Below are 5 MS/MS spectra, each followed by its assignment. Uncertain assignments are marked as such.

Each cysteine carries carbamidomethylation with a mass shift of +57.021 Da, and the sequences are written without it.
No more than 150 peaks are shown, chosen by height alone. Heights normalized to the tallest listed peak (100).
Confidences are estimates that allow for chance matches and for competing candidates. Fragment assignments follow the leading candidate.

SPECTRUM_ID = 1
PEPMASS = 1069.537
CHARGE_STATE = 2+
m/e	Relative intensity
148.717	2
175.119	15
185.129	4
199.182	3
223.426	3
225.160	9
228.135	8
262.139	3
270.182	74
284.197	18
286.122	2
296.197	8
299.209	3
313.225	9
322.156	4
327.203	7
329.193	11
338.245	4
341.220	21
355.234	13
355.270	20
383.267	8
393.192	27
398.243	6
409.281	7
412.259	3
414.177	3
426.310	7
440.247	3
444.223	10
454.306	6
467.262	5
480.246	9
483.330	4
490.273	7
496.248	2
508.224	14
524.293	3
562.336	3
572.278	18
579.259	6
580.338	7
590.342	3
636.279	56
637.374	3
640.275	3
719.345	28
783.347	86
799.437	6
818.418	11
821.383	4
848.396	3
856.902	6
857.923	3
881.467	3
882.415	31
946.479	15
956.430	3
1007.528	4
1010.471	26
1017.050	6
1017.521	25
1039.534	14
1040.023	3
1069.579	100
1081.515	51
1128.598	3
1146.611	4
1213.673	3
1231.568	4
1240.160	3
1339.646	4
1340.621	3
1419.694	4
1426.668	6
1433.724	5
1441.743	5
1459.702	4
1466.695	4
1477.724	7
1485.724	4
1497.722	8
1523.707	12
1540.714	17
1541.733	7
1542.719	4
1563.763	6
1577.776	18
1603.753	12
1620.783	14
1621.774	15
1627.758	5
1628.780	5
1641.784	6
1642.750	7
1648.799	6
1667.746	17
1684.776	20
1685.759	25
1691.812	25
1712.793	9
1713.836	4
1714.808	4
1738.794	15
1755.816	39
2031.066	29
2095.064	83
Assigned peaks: 175.12 (y1 +R); 322.16 (y2 +M(ox)); 393.19 (y3 +A); 508.22 (y4 +D); 579.26 (y5 +A); 636.28 (y6 +G); 783.35 (y7 +F); 882.42 (y8 +V); 1010.47 (y9 +Q); 1081.52 (y10 +A); 1339.65 (y12 +SK(carb)); 1426.67 (y13 +S); 1540.71 (y15 +GG); 1627.76 (y16 +S); 1684.78 (y17 +G); 1755.82 (y18 +A); 270.18 (b3 +VGL); 383.27 (b4 +I); 454.31 (b5 +A); 799.44 (b10); 1128.60 (b13 +SK(carb)A); 329.19 (y3-CH4SO); 444.22 (y4-CH4SO); 572.28 (y6-CH4SO); 719.35 (y7-CH4SO); 818.42 (y8-CH4SO); 946.48 (y9-CH4SO); 1017.52 (y10-CH4SO); 1419.69 (y14-CH4SO); 1466.70 (y14-NH3); 1523.71 (y15-NH3); 1563.76 (y16-CH4SO); 1620.78 (y17-CH4SO); 1667.75 (y17-NH3); 1691.81 (y18-CH4SO); 1738.79 (y18-NH3); 580.34 (b7-H2O); 637.37 (b8-H2O); 355.27 (a4); 426.31 (a5); 185.13 (int. IA); 228.14 (int. QV); 284.20 (int. GLI); 355.23 (int. GLIA); 1621.77 (y17-CH4SO isotope)
Matches:
- VGLIAGSGGSSK(carb)AQVFGADAM(ox)R (confidence 0.90)

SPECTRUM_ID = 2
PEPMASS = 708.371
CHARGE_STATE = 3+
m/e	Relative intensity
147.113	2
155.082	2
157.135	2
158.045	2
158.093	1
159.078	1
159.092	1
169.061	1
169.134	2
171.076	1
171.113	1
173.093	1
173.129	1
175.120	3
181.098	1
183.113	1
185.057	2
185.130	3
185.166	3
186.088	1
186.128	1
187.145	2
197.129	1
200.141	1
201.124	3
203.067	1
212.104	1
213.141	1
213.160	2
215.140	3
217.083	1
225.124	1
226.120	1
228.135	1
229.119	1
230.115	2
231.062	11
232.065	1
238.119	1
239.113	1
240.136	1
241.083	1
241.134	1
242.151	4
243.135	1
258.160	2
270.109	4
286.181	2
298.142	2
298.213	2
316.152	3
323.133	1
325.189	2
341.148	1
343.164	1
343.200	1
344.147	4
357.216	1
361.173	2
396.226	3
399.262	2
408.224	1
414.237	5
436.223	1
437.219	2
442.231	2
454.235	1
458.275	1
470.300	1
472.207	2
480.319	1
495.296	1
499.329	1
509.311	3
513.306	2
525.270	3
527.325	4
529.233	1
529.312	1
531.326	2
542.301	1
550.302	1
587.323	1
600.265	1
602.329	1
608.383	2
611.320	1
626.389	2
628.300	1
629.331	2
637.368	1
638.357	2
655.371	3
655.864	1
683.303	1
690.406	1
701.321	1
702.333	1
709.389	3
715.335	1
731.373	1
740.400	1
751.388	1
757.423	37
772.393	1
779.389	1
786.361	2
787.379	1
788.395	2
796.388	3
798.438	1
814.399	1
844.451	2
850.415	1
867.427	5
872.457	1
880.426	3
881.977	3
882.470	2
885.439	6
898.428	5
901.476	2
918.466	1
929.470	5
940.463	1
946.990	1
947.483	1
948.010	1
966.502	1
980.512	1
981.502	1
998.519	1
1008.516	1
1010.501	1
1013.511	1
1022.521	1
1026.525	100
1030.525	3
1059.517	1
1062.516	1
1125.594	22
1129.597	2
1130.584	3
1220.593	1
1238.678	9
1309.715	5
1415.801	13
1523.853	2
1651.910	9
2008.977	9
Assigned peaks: 147.11 (y1 +K); 531.33 (y4 +RVE); 757.42 (y6 +PE); 872.46 (y7 +D); 929.47 (y8 +G); 1026.53 (y9 +P); 1125.59 (y10 +V); 1238.68 (y11 +I); 1309.72 (y12 +A); 1523.85 (y14 +TL); 1651.91 (y16 +GA); 231.06 (b2 +N(deam)D); 344.15 (b3 +L); 472.21 (b4 +Q); 600.27 (b6 +GA); 814.40 (b8 +TL); 885.44 (b9 +A); 998.52 (b10 +I); 357.22 (y3-H2O); 740.40 (y6-NH3); 1008.52 (y9-H2O); 881.98 (y17-NH3++); 683.30 (b7-H2O); 796.39 (b8-H2O); 867.43 (b9-H2O); 980.51 (b10-H2O); 981.50 (b10-NH3); 203.07 (a2); 316.15 (a3); 155.08 (int. PG); 157.14 (int. LA-CO); 158.09 (int. QG-CO); 169.13 (int. VP-CO); 173.09 (int. AT); 185.13 (int. LA); 185.17 (int. IV-CO); 186.09 (int. QG); 187.15 (int. TL-CO); 197.13 (int. VP); 201.12 (int. DL-CO); 212.10 (int. GAT-H2O); 213.16 (int. IV); 215.14 (int. TL); 229.12 (int. DL); 230.12 (int. GAT); 242.15 (int. LQ); 270.11 (int. PGD); 298.21 (int. LAI); 343.20 (int. GATL); 399.26 (int. TLAI); 611.32 (int. PERVE); 232.07 (b2 isotope)
Matches:
- N(deam)DLQGATLAIVPGDPERVEK (confidence 0.98)

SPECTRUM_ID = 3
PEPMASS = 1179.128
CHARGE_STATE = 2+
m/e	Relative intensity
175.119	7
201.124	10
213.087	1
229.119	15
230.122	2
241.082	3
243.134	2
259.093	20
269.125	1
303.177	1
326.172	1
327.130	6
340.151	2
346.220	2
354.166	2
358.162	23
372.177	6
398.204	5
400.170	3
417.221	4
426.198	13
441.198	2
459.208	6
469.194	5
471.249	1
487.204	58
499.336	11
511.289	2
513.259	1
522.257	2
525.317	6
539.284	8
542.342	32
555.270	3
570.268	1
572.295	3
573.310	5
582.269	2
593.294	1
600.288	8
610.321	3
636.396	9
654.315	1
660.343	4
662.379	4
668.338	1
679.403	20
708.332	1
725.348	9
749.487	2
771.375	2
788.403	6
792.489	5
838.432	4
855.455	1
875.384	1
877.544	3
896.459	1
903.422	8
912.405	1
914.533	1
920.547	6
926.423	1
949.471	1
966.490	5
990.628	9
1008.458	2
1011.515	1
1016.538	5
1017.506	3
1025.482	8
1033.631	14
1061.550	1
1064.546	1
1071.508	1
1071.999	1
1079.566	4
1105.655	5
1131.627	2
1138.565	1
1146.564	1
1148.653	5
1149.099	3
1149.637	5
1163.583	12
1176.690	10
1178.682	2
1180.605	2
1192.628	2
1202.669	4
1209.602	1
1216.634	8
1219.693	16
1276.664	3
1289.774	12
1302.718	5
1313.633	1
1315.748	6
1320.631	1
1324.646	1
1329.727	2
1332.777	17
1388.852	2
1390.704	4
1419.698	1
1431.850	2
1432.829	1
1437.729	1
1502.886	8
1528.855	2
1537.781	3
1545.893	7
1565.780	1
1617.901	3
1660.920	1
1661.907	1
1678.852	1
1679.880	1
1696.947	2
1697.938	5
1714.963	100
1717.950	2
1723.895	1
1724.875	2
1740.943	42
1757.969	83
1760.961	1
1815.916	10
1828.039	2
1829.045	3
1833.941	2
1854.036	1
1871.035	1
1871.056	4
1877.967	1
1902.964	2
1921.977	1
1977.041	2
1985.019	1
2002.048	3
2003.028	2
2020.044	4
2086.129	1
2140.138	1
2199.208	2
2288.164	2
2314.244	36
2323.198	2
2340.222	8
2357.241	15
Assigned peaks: 175.12 (y1 +R); 346.22 (y2 +K(carb)); 542.34 (y4 +PV); 679.40 (y5 +H); 792.49 (y6 +I); 920.55 (y7 +Q); 1033.63 (y8 +L); 1148.65 (y9 +D); 1219.69 (y10 +A); 1332.78 (y11 +I); 1431.85 (y12 +V); 1545.89 (y13 +N); 1660.92 (y14 +D); 1757.97 (y15 +P); 1871.06 (y16 +I); 229.12 (b2 +DL); 358.16 (b3 +E); 487.20 (b4 +E); 600.29 (b5 +I); 1025.48 (b9); 1138.57 (b10 +I); 1209.60 (b11 +A); 1565.78 (b14 +DLQ); 1678.85 (b15 +I); 1815.92 (b16 +H); 525.32 (y4-NH3); 662.38 (y5-NH3); 1131.63 (y9-NH3); 1202.67 (y10-NH3); 1315.75 (y11-NH3); 1528.86 (y13-NH3); 1740.94 (y15-NH3); 1854.04 (y16-NH3); 340.15 (b3-H2O); 469.19 (b4-H2O); 1008.46 (b9-NH3); 1419.70 (b13-H2O); 201.12 (a2); 459.21 (a4); 572.30 (a5); 1537.78 (a14); 2357.24 (prec); 213.09 (int. PD); 241.08 (int. EE-H2O); 243.13 (int. LE); 259.09 (int. EE); 326.17 (int. IPD); 327.13 (int. PDN); 354.17 (int. LEE-H2O); 372.18 (int. LEE); 426.20 (int. PDNV); 539.28 (int. PDNVI); 610.32 (int. PDNVIA); 230.12 (b2 isotope)
Matches:
- DLEEIPDNVIADLQIHPVK(carb)R (confidence 0.90)

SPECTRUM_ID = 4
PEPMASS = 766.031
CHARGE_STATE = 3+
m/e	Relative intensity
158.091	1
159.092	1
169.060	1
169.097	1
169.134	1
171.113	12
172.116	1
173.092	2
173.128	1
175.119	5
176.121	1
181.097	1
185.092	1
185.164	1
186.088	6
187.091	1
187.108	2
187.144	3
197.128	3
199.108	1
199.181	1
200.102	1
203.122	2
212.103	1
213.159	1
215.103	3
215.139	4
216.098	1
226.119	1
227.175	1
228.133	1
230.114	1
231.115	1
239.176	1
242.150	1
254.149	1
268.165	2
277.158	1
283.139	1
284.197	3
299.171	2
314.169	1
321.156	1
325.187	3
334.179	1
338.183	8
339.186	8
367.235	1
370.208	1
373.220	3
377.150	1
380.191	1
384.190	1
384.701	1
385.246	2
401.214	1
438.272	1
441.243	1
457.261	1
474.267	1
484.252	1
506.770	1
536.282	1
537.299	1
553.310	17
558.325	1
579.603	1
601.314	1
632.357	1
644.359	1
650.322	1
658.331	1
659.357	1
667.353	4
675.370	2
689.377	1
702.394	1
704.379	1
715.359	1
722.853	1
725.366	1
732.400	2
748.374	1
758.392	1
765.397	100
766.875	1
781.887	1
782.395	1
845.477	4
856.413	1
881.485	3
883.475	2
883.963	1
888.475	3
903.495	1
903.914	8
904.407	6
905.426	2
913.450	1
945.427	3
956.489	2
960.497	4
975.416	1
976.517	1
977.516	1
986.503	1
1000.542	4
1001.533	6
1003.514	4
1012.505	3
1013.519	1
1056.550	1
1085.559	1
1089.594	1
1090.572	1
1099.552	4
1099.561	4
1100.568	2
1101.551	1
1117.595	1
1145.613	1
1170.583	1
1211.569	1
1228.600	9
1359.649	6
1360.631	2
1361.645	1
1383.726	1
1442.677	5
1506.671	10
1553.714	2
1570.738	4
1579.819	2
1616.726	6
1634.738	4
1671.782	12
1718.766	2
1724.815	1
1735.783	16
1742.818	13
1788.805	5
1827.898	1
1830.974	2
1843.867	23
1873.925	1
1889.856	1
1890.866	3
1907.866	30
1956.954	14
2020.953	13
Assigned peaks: no assignments
Matches: no peptide assigned

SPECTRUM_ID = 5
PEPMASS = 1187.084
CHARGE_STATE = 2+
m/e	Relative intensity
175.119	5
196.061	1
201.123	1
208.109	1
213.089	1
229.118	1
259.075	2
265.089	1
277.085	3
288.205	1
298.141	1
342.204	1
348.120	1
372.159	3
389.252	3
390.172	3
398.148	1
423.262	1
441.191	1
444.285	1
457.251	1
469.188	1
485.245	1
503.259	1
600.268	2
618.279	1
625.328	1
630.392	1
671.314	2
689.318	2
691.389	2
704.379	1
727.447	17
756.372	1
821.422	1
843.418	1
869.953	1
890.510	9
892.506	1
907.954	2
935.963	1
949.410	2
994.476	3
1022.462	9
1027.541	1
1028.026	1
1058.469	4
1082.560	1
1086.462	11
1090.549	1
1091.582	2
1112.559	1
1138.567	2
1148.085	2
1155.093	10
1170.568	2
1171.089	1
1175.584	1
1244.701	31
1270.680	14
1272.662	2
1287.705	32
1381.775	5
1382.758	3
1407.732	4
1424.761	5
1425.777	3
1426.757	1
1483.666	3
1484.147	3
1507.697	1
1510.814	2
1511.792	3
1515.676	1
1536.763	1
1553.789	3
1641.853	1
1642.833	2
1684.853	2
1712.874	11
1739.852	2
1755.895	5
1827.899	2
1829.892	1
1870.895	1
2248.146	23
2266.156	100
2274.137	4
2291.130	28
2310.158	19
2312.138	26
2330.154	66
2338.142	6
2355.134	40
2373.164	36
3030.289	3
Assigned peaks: 175.12 (y1 +R); 288.21 (y2 +I); 389.25 (y3 +T); 630.39 (y5 +QL); 727.45 (y6 +P); 890.51 (y7 +Y); 1287.71 (y10 +PEK(carb)); 1424.76 (y11 +H); 1553.79 (y12 +E); 1684.85 (y13 +M); 1755.90 (y14 +A); 1870.90 (y15 +D); 935.96 (y15++); 277.09 (b2 +EM(ox)); 390.17 (b3 +L); 503.26 (b4 +L); 618.28 (b5 +D); 689.32 (b6 +A); 949.41 (b8 +ME); 1086.46 (b9 +H); 1483.67 (b12 +PEK(carb)); 1270.68 (y10-NH3); 1407.73 (y11-NH3); 704.38 (y11-NH3++); 1536.76 (y12-NH3); 213.09 (b2-CH4SO); 259.08 (b2-H2O); 372.16 (b3-H2O); 485.25 (b4-H2O); 600.27 (b5-H2O); 671.31 (b6-H2O); 1022.46 (b9-CH4SO); 1058.47 (a9); 1155.09 (prec-CH4SO++); 2373.16 (prec); 342.20 (int. LLD); 398.15 (int. MEH); 469.19 (int. AMEH)
Matches:
- EM(ox)LLDAMEHPEK(carb)YPQLTIR (confidence 0.75)

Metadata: This sample is of Enterobacter cloacae origin. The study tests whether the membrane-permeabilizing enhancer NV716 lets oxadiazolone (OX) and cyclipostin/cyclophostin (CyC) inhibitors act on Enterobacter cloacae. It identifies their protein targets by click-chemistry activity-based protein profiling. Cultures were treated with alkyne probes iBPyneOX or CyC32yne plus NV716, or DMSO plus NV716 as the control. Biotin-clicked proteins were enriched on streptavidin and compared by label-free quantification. Cleavage enzyme: trypsin. Acquisition instrument: Q Exactive Plus. The peak lists were processed by MaxQuant, which moves fragments of known charge to their 1+ m/z.